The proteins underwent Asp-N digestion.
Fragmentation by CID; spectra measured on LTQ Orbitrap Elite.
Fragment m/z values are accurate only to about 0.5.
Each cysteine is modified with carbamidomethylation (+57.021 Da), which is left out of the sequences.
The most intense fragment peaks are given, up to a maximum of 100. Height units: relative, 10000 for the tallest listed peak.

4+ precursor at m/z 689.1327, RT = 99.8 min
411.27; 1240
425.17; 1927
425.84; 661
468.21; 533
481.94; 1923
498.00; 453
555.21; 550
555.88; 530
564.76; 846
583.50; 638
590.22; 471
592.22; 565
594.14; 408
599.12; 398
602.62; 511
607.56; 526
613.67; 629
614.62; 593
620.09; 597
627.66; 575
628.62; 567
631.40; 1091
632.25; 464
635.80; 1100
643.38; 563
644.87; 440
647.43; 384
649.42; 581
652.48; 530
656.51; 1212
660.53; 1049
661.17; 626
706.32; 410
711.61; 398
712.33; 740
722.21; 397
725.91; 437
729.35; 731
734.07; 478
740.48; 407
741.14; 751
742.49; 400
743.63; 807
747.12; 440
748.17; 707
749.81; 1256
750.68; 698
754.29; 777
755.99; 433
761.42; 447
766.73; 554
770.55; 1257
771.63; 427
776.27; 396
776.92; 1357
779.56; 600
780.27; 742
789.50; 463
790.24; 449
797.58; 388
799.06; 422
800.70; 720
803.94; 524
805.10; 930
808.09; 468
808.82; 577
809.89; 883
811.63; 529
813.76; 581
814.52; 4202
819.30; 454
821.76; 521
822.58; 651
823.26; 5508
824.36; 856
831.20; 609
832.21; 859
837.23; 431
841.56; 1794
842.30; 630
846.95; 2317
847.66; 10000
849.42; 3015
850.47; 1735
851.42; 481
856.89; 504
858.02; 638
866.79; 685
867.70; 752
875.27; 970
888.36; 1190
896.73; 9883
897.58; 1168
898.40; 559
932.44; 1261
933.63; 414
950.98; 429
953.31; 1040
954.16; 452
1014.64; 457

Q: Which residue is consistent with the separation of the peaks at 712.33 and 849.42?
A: The gap comes to 137.09. The residue that fits is histidine (H), residue mass 137.06.

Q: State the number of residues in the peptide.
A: The peptide is 24 residues long.

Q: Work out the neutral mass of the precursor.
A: It is 2752.502 Da, since (m/z − 1.00728) × 4 gives that value.

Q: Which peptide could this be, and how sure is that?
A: DVVLREHIFSTVTEIFKRHGGVTL
Certainty: firm

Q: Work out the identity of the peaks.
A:
mz,ion
481.94,b8^2+
635.80,y17^3+
712.33,b6
749.81,b13^2+
805.10,b14-18^2+
823.26,y15^2+
849.42,b7
850.47,b7 iso1
896.73,y16^2+
953.31,y17^2+
1014.64,y9

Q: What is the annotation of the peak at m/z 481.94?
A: m/z 481.94: b8^2+, the first 8 residues (DVVLREHI), charge 2+.

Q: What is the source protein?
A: Histidine--tRNA ligase, mitochondrial (hts1, O43011), residues 101 to 124.